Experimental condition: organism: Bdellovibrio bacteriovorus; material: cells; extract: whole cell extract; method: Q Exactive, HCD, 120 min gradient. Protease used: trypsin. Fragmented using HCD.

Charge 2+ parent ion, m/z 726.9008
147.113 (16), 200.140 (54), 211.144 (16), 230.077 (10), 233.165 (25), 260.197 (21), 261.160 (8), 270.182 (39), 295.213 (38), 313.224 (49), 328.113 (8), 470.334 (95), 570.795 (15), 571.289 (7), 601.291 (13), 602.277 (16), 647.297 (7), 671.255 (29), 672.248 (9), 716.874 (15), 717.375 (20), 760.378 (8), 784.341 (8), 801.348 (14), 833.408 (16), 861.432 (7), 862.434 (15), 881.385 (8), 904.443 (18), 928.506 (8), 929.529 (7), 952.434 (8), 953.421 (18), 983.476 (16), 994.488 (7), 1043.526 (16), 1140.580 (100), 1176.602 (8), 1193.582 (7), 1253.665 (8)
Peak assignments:
m/z 147.113: y1
m/z 260.197: y2
m/z 470.334: y4
m/z 928.506: y8
m/z 1043.526: y9
m/z 1140.580: y10
m/z 570.795: y10(2+)
m/z 1253.665: y11
m/z 200.140: b2
m/z 313.224: b3
m/z 983.476: b9
m/z 295.213: b3-H2O
m/z 211.144: LP internal
m/z 328.113: PDD internal
m/z 671.255: PDDVED internal
Candidate: AKLPDDVEDPLIK
Match probability: 0.99
PTMs: none; Monoisotopic mass: 1451.7872 Da; Mass error: -0.1 ppm; Explained intensity: 61%; Taxon: Bdellovibrio bacteriovorus